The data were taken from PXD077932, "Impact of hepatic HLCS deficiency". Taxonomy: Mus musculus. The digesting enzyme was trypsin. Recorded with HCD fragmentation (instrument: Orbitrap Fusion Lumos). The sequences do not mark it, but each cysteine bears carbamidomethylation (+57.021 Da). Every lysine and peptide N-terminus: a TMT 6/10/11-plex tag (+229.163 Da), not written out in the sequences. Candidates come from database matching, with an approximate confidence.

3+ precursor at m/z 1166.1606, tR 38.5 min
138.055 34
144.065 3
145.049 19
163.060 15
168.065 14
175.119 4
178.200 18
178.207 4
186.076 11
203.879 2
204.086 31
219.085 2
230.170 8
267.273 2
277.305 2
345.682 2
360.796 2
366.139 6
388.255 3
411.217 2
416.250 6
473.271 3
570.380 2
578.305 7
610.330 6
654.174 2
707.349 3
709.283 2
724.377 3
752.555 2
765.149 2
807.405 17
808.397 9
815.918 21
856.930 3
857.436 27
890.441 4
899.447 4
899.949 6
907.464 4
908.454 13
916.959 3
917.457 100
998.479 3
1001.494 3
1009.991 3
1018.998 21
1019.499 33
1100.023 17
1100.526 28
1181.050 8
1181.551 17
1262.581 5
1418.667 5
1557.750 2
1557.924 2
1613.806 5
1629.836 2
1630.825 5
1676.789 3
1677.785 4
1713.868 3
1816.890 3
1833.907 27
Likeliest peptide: WGHN[Glycan:HexNAc2Hex9]VTEFQQR as its M+1 isotope
Posterior probability: 90%
Other candidates: nothing close
Formula: C140[13C]4H224N23[15N]O75 | Theoretical neutral mass: 3494.4556 Da | Explained intensity: 69% | Precursor neutral mass: 3495.460 Da (M+1 peak)
Fragment annotation: y1 +R (175.119) | y4 +FQQ (578.305) | y5 +E (707.349) | y6 +T (808.397) | y7 +V (907.464) | b1 +W (416.250) | b2 +G (473.271) | b3 +H (610.330) | b4 +N (724.377) | y7-17 (890.441) | a1 (388.255) | oxonium HexNAc fragment (138.055) | oxonium HexNAc fragment (144.065) | oxonium HexNAc-2H2O (168.065) | oxonium HexNAc-H2O (186.076) | oxonium HexNAc (204.086) | oxonium HexHexNAc (366.139) | Y0(2+) (815.918) | Y1(2+) (917.457) | Y2(2+) (1018.998) | Y3(2+) (1100.023) | Y4(2+) (1181.050) | Y0 (1630.825) | Y1 (1833.907) | tag ion (230.170) | Y2(2+) iso1 (1019.499) | Y3(2+) iso1 (1100.526) | Y4(2+) iso1 (1181.551)